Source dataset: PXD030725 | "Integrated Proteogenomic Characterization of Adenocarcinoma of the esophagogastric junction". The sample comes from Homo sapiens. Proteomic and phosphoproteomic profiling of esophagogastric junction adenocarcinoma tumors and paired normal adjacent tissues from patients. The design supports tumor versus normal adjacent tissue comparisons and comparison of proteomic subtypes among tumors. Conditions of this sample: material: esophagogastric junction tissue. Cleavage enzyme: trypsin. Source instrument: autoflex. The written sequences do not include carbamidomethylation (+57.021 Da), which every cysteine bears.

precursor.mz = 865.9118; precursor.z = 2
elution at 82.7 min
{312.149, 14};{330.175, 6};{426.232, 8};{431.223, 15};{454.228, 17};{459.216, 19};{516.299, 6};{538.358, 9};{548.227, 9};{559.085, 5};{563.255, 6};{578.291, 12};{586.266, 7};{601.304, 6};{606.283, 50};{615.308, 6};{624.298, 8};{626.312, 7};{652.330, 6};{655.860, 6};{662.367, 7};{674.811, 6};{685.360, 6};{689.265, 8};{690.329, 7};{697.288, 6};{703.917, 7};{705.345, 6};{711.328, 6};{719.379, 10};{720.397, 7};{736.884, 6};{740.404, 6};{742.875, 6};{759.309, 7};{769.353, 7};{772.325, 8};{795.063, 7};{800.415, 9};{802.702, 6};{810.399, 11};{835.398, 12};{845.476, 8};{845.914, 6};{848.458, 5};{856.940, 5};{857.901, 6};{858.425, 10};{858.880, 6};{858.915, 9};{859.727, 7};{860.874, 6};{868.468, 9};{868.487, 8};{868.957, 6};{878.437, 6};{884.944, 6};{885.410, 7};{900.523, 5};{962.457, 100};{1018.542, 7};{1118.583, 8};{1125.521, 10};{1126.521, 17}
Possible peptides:
1) [-17.0265]-QSLFFYPSYPDEVR (prob. 90%)
Mods: cyclisation to pyroglutamate on the N-terminus
Calculated monoisotopic mass: 1729.7988 Da
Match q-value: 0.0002
From protein: Arylsulfatase A (ARSA, P15289)
Position in protein: 371-384
Residues whose order the peaks leave open: S2-F4, P7-Y9, P10-R14
Assignments:
459.216: b4
563.255: y9²⁺
606.283: b5
615.308: y5
769.353: b6
810.399: y13²⁺
962.457: y8
1125.521: y9